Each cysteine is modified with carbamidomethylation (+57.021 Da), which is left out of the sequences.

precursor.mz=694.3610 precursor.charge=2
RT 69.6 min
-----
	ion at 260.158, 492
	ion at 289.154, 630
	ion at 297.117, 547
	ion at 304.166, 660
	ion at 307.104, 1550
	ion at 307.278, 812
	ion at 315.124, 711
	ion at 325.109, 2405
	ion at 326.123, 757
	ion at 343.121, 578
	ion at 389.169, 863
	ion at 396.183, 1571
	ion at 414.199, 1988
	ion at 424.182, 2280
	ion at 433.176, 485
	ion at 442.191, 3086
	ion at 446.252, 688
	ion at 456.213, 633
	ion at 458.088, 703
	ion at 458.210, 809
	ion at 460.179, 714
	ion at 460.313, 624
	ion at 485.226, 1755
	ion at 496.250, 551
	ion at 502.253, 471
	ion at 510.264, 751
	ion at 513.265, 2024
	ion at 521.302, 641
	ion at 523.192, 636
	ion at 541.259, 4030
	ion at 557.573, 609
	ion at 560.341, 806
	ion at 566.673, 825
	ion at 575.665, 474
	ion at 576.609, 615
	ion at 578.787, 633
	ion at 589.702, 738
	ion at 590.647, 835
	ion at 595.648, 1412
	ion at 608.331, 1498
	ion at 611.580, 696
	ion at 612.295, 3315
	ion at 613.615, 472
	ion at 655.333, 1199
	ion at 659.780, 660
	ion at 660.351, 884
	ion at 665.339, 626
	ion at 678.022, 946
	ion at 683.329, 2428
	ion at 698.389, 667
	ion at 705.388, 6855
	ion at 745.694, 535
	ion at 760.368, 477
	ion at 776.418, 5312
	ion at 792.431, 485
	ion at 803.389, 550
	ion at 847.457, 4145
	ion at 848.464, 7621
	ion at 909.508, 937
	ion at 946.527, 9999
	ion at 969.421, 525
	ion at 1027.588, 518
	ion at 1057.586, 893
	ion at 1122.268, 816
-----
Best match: [Gln->pyro-Glu]-QGSSVVAAPSFLGGK [99%]
PTMs: cyclisation to pyroglutamate on the N-terminus | Theoretical neutral mass: 1386.7143 Da | Error: -5.0 ppm | Explained intensity: 54% | Observed mass: 1386.707 Da | Stretches of unproven order: Q1-S4, F11-K15
Annotated peaks: 521.30 (y5), 608.33 (y6), 705.39 (y7), 776.42 (y8), 847.46 (y9), 946.53 (y10), 343.12 (b4), 442.19 (b5), 541.26 (b6), 612.30 (b7), 683.33 (b8), 1027.59 (y11-H2O), 325.11 (b4-H2O), 424.18 (b5-H2O), 315.12 (a4), 513.27 (a6), 655.33 (a8)

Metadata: The sample was digested using trypsin. MS used: timsTOF Pro.